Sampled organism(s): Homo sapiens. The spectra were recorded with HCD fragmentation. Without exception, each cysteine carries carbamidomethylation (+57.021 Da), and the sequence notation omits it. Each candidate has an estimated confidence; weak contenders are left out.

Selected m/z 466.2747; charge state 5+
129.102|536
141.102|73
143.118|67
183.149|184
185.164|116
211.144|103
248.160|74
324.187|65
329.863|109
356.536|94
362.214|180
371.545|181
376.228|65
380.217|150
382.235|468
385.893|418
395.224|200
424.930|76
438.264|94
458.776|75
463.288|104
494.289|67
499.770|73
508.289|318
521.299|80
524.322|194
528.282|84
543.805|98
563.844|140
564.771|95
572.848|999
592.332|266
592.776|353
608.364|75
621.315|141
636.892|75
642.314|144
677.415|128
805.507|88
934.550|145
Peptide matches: {"KCKVSNKGLPAPIEKTISKTK": "90%"}
PTMs: only the fixed ones; Elemental formula: C102H183N29O30S; Calculated mass: 2326.3406 Da; Mass error: -1.5 ppm; Matched intensity: 64%; Backbone bonds with an ion: 9 of 20; Protein match: Immunoglobulin heavy constant gamma 2 (IGHG2, P01859); Taxon: Homo sapiens; Measured neutral mass: 2326.337 Da; Order taken from the database: K1-L9, T16-I17, S18-K19, T20-K21
Matched peaks: 572.848: y10++, 129.102: y1-H2O, 382.235: y10+++, 508.289: b9++, 592.332: b11++, 395.224: b11+++, 524.322: y9++, 183.149: internal LP-CO, 371.545: b10+++, 934.550: y8, 563.844: y10-H2O++, 677.415: y6, 463.288: y4, 211.144: internal LP, 438.264: y12+++, 805.507: y7, 608.364: y11++, 458.776: y8-H2O++, 248.160: y2, 499.770: b9-NH3++